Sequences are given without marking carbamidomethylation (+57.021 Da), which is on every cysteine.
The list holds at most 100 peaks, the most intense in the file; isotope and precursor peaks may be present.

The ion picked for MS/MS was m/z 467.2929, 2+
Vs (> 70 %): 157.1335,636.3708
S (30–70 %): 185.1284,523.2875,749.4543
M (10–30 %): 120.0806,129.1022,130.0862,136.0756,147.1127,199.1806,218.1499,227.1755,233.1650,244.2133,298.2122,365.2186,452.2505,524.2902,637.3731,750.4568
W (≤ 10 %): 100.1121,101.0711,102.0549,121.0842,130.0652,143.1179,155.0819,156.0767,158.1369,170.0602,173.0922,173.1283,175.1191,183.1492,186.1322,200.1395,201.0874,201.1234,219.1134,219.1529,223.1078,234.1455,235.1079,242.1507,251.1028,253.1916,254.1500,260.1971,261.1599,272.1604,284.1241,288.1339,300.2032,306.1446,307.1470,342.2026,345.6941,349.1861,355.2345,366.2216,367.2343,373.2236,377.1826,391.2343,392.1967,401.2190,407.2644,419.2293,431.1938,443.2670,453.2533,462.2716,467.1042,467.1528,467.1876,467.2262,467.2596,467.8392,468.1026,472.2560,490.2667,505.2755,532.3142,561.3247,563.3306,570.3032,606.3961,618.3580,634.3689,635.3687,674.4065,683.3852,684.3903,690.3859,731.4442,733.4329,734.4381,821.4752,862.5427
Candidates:
- ALILASFAK (prob. 0.99)
Molecular formula: C45H76N10O11
Calculated mass: 932.5695 Da
Precursor mass error: +1.9 ppm
Cleavages seen: 8 of 8
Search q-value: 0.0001
Precursor neutral mass: 932.571 Da
Annotated peaks:
120.0806 → imm. F
121.0842 → imm. F 13C
129.1022 → y1-H2O
130.0862 → y1-NH3
147.1127 → y1
157.1335 → a2
158.1369 → a2 13C
185.1284 → b2
186.1322 → b2 13C
199.1806 → LI-CO internal
200.1395 → y2-H2O
201.1234 → y2-NH3
218.1499 → y2
219.1134 → FA internal
219.1529 → y2 13C
227.1755 → LI internal
235.1079 → SF internal
254.1500 → LAS-H2O internal
272.1604 → LAS internal
288.1339 → ASF-H2O internal
298.2122 → b3
306.1446 → ASF internal
307.1470 → ASF internal 13C
365.2186 → y3
366.2216 → y3 13C
377.1826 → ASFA internal
419.2293 → LASF internal
452.2505 → y4
453.2533 → y4 13C
505.2755 → y5-H2O
523.2875 → y5
524.2902 → y5 13C
618.3580 → y6-H2O
636.3708 → y6
637.3731 → y6 13C
731.4442 → y7-H2O
749.4543 → y7
750.4568 → y7 13C
862.5427 → y8

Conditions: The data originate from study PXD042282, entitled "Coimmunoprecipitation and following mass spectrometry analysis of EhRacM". The sample was prepared from Entamoeba histolytica HM-1:IMSS. Experimental condition: strain: HM-1:IMSS; material: trophozoites; genotype: HA-EhRacM overexpression; treatment: DSP crosslinking; medium: BIS medium; extract: anti-HA co-immunoprecipitation eluate. The digest was prepared with trypsin. Instrument used: Orbitrap Fusion Lumos.